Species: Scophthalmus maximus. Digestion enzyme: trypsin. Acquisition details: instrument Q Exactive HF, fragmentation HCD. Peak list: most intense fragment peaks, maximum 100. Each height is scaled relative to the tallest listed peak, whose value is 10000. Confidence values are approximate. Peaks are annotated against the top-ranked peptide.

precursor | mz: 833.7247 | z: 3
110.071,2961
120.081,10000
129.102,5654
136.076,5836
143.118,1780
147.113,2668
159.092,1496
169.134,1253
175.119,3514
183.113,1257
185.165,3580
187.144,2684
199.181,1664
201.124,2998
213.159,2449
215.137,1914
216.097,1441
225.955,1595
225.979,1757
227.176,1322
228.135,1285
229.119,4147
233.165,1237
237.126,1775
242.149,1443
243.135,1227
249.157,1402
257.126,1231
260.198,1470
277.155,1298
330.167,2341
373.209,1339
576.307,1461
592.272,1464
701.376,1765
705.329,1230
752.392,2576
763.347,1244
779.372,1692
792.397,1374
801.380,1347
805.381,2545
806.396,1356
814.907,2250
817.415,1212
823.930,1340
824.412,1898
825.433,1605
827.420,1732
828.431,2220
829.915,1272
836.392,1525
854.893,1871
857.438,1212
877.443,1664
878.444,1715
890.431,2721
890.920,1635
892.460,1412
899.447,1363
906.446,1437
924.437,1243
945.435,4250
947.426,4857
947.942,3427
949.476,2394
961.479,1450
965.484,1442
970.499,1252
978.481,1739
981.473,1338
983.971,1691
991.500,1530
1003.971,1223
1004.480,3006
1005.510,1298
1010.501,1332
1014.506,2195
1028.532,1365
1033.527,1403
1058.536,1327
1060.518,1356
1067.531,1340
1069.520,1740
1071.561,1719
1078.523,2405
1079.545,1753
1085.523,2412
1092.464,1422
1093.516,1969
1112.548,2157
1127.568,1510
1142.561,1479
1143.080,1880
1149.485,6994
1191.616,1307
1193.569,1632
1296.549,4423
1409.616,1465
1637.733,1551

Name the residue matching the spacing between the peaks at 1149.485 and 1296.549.
Spacing 147.064 -> phenylalanine (F), residue mass 147.068.

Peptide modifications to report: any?
Yes: carbamidomethylation on C19.

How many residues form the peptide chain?
A total of 22 residues.

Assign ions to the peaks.
y1 175.12
y6 805.38
y9 1092.46
y10 1149.49
y11 1296.55
y12 1409.62
y12^2+ 705.33
y14 1637.73
y15^2+ 854.89
y17^2+ 947.43
y18^2+ 1003.97
y19^2+ 1085.52
b2 229.12
b3 330.17
a2 201.12
internal NAA 257.13
imm(H) 110.07
imm(F) 120.08
imm(Y) 136.08

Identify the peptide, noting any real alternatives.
{"IDTYLNAALDLFGGDDGLC[+57.0215]HYR": "99%"}